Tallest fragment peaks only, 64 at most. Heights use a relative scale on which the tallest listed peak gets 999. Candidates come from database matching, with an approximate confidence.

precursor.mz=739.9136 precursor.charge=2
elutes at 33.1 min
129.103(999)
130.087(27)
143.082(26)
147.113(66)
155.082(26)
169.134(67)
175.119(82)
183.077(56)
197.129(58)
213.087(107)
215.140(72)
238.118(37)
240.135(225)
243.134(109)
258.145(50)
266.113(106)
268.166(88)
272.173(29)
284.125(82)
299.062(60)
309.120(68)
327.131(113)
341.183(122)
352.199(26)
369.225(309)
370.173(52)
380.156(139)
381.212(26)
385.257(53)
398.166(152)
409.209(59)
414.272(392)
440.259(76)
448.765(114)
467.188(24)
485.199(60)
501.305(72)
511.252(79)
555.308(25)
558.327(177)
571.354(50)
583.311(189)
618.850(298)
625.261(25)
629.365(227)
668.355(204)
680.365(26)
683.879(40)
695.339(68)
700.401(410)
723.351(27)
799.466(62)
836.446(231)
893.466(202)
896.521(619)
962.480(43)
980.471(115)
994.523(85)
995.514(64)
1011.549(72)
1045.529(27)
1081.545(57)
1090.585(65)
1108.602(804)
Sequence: LEKPDPVAAGSPGLK 0.99
Mods: none; Elemental formula: C66H111N17O21; Mass error: -0.9 ppm; Intensity explained: 67%; Bond coverage: 11 of 14; Precursor neutral mass: 1477.813 Da; Residues whose order the peaks leave open: L1-E2, P12-L14
Identified fragments:
  129.10 y1-H2O
  130.09 y1-NH3
  143.08 int(AA)
  147.11 y1
  155.08 int(PG)
  169.13 int(PV-CO)
  197.13 int(PV)
  213.09 int(PD)
  215.14 a2
  240.14 int(EK-H2O)
  243.13 b2
  258.15 int(EK)
  268.17 int(PVA)
  341.18 int(KPD)
  381.21 b7-H2O^2+
  409.21 int(PDPV)
  414.27 y4
  448.77 y10^2+
  501.31 y5
  558.33 y6
  583.31 b5
  618.85 y13^2+
  629.37 y7
  680.37 b6
  700.40 y8
  799.47 y9
  896.52 y10
  994.52 y11-NH3
  1011.55 y11
  1090.59 y12-H2O
  1108.60 y12

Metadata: Taxon: Homo sapiens. The experiment used HCD for fragmentation.